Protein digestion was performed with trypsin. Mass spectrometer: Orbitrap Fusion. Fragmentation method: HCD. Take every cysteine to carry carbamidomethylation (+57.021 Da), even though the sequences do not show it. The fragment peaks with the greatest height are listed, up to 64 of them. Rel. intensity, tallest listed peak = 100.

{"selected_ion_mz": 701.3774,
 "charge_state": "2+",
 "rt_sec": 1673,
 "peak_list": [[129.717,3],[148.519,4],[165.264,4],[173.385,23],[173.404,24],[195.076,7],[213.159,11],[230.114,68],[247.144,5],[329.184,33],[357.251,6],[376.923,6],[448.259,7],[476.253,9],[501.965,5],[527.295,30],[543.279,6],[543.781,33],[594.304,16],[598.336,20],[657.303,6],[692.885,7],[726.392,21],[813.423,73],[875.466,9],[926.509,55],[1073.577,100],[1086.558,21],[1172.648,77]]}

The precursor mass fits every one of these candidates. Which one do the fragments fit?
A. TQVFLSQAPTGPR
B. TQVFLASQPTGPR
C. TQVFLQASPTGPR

Option: A; peptide: TQVFLSQAPTGPR. b and y ions matched to peaks: 11 for A, 9 for B and 9 for C.

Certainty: 99%
Peak labels: 230.114 b2, 247.144 int VF, 329.184 b3, 448.259 a4, 476.253 b4, 527.295 y5, 598.336 y6, 726.392 y7, 813.423 y8, 875.466 b8, 926.509 y9, 1073.577 b10, 1172.648 y11